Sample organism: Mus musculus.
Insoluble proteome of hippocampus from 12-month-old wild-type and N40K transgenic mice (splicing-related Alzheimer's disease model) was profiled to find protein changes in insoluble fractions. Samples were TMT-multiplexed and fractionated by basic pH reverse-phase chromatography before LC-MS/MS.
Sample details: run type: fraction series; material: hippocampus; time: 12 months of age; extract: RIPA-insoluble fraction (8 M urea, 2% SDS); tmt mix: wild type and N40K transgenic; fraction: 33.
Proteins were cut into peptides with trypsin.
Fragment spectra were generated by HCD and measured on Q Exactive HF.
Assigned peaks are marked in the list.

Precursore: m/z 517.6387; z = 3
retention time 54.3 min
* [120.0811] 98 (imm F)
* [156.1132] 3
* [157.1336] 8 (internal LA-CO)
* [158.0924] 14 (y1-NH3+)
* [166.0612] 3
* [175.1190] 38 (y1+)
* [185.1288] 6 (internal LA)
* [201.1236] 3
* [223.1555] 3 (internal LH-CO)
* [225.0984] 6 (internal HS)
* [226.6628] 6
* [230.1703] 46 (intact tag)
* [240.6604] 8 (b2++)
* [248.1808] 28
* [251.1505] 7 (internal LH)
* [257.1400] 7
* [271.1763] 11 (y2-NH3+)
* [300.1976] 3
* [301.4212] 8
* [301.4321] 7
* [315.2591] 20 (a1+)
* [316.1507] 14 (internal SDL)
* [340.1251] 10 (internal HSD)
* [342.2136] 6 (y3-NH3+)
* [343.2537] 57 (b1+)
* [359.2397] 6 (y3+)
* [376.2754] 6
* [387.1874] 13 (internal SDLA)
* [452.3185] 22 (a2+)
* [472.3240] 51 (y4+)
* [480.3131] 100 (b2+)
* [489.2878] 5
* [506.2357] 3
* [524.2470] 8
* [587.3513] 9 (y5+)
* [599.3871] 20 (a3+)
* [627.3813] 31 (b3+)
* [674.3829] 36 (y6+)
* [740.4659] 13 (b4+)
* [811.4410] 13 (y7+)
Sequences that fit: {"[+229.1629]-LHFLHSDLALR": "99%"}
Modifications: a TMT 6/10/11-plex tag on the N-terminus
Mass error: +0.7 ppm
Explained intensity: 88%
Bond coverage: 9 of 10
Organism: Mus musculus
Neutral mass: 1549.894 Da
Order not fixed by the main ion series: A9-L10